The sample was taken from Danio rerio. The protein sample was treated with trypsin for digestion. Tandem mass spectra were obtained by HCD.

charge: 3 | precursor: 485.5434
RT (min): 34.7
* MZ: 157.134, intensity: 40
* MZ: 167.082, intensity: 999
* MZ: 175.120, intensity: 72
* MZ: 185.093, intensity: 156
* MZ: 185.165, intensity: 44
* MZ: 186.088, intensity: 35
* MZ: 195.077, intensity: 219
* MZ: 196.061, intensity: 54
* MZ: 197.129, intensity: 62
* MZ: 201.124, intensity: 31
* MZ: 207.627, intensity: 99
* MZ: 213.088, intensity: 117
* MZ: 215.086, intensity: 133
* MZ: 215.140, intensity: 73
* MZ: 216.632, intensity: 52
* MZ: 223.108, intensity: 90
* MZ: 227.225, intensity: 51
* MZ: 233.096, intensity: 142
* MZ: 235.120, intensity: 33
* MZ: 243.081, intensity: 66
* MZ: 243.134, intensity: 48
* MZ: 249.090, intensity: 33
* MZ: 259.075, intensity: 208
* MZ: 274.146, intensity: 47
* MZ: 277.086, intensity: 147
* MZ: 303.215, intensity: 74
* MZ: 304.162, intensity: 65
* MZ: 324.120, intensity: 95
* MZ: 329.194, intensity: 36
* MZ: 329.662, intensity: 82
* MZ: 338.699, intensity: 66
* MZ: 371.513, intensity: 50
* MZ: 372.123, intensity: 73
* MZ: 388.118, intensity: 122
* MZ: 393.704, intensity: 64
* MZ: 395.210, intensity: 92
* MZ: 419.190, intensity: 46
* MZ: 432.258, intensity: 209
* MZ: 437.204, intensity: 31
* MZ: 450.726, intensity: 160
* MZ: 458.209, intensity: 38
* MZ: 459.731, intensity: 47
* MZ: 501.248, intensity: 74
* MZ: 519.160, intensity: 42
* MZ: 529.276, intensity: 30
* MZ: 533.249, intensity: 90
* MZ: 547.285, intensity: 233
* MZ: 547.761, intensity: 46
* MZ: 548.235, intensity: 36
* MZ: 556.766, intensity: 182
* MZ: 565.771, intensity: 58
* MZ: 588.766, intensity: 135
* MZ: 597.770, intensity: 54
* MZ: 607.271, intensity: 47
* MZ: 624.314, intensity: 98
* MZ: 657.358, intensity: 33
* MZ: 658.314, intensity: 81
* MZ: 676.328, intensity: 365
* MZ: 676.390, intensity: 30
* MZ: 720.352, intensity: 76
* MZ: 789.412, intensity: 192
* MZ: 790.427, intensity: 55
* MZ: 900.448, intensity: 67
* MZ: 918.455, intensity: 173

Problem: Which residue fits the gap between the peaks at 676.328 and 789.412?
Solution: The gap equals 113.084 and corresponds to leucine or isoleucine (L/I), which has a residue mass of 113.084.

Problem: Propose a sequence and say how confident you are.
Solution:
1. EMEM[Oxidation]ELEDERK	fairly high
2. EM[Oxidation]EMELEDERK	very low

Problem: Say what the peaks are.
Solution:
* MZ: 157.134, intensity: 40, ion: ?
* MZ: 167.082, intensity: 999, ion: ?
* MZ: 175.120, intensity: 72, ion: ?
* MZ: 185.093, intensity: 156, ion: ?
* MZ: 185.165, intensity: 44, ion: ?
* MZ: 186.088, intensity: 35, ion: ?
* MZ: 195.077, intensity: 219, ion: ?
* MZ: 196.061, intensity: 54, ion: ?
* MZ: 197.129, intensity: 62, ion: ?
* MZ: 201.124, intensity: 31, ion: ?
* MZ: 207.627, intensity: 99, ion: y3-18^2+
* MZ: 213.088, intensity: 117, ion: ?
* MZ: 215.086, intensity: 133, ion: ?
* MZ: 215.140, intensity: 73, ion: ?
* MZ: 216.632, intensity: 52, ion: y3^2+
* MZ: 223.108, intensity: 90, ion: ?
* MZ: 227.225, intensity: 51, ion: ?
* MZ: 233.096, intensity: 142, ion: a2
* MZ: 235.120, intensity: 33, ion: ?
* MZ: 243.081, intensity: 66, ion: b2-18
* MZ: 243.134, intensity: 48, ion: ?
* MZ: 249.090, intensity: 33, ion: ?
* MZ: 259.075, intensity: 208, ion: ?
* MZ: 274.146, intensity: 47, ion: y4^2+
* MZ: 277.086, intensity: 147, ion: ?
* MZ: 303.215, intensity: 74, ion: y2
* MZ: 304.162, intensity: 65, ion: ?
* MZ: 324.120, intensity: 95, ion: ?
* MZ: 329.194, intensity: 36, ion: ?
* MZ: 329.662, intensity: 82, ion: y5-18^2+
* MZ: 338.699, intensity: 66, ion: ?
* MZ: 371.513, intensity: 50, ion: ?
* MZ: 372.123, intensity: 73, ion: b3-18
* MZ: 388.118, intensity: 122, ion: ?
* MZ: 393.704, intensity: 64, ion: ?
* MZ: 395.210, intensity: 92, ion: y6^2+
* MZ: 419.190, intensity: 46, ion: ?
* MZ: 432.258, intensity: 209, ion: y3
* MZ: 437.204, intensity: 31, ion: ?
* MZ: 450.726, intensity: 160, ion: y7-18^2+
* MZ: 458.209, intensity: 38, ion: ?
* MZ: 459.731, intensity: 47, ion: y7^2+
* MZ: 501.248, intensity: 74, ion: y8-64^2+
* MZ: 519.160, intensity: 42, ion: b4-18
* MZ: 529.276, intensity: 30, ion: y4-18
* MZ: 533.249, intensity: 90, ion: y8^2+
* MZ: 547.285, intensity: 233, ion: y4
* MZ: 547.761, intensity: 46, ion: ?
* MZ: 548.235, intensity: 36, ion: ?
* MZ: 556.766, intensity: 182, ion: ?
* MZ: 565.771, intensity: 58, ion: y9-64^2+
* MZ: 588.766, intensity: 135, ion: y9-18^2+
* MZ: 597.770, intensity: 54, ion: y9^2+
* MZ: 607.271, intensity: 47, ion: ?
* MZ: 624.314, intensity: 98, ion: ?
* MZ: 657.358, intensity: 33, ion: ?
* MZ: 658.314, intensity: 81, ion: y5-18
* MZ: 676.328, intensity: 365, ion: y5
* MZ: 676.390, intensity: 30, ion: ?
* MZ: 720.352, intensity: 76, ion: ?
* MZ: 789.412, intensity: 192, ion: y6
* MZ: 790.427, intensity: 55, ion: ?
* MZ: 900.448, intensity: 67, ion: y7-18
* MZ: 918.455, intensity: 173, ion: y7

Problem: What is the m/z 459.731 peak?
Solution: The peak at m/z 459.731 is assigned to y7^2+, which represents the last 7 residues (ELEDERK), charge 2+.

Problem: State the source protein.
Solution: Myosin-9a isoform X1 (myh9a, A0A8M2BD16), residues 1597 to 1607 (shared; other genes: 1).